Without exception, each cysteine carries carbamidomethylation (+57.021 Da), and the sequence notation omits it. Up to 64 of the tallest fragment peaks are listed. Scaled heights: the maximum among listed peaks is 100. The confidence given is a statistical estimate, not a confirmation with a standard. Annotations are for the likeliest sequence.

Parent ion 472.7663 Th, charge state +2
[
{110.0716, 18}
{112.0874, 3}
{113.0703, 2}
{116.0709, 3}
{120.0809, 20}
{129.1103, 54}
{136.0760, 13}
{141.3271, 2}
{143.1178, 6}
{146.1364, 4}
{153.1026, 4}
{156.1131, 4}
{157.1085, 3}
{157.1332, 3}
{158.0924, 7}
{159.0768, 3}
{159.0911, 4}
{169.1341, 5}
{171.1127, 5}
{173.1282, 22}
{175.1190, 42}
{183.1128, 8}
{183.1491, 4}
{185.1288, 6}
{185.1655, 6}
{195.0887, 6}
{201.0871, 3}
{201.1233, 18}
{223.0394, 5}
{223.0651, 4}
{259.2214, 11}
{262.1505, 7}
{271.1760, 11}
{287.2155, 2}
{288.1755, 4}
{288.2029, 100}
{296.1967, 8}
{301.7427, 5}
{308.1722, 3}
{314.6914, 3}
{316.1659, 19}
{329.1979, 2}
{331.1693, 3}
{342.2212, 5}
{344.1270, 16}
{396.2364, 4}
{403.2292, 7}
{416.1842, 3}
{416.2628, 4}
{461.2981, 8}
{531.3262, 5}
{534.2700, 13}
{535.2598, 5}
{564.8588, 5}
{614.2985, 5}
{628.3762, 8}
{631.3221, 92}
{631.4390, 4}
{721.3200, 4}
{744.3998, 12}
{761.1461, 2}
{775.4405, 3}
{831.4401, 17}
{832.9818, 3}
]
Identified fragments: 175.1190 [y1] | 288.2029 [y2] | 403.2292 [y3] | 534.2700 [y4] | 631.3221 [y5] | 316.1659 [y5++] | 744.3998 [y6] | 831.4401 [y7] | 201.1233 [b2] | 157.1085 [y1-H2O] | 158.0924 [y1-NH3] | 271.1760 [y2-NH3] | 614.2985 [y5-NH3] | 183.1128 [b2-H2O] | 296.1967 [b3-H2O] | 173.1282 [a2] | 344.1270 [internal-PMD] | 112.0874 [imm. R-NH3]
Top hit: LSLPMDIR
Probability correct: 99%
Precursor error: +2.1 ppm | Explained intensity: 58% | Cleavages seen: 7 of 7 | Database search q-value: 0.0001 | Source protein: Cyclin-dependent kinase 18 (CDK18, Q07002) | Location: 97-104 | Organism: Homo sapiens | Neutral mass: 943.518 Da

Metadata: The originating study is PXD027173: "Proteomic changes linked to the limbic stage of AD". This one is from Homo sapiens. Recorded for this sample: material: brain tissue, entorhinal cortex; clinical group: Alzheimer's disease (Braak stage III-IV); extract: NAS-d3 chemical acetylation, unenriched peptides (global proteome and acetylome). The proteins were cleaved with trypsin. Acquired on Q Exactive HF with HCD.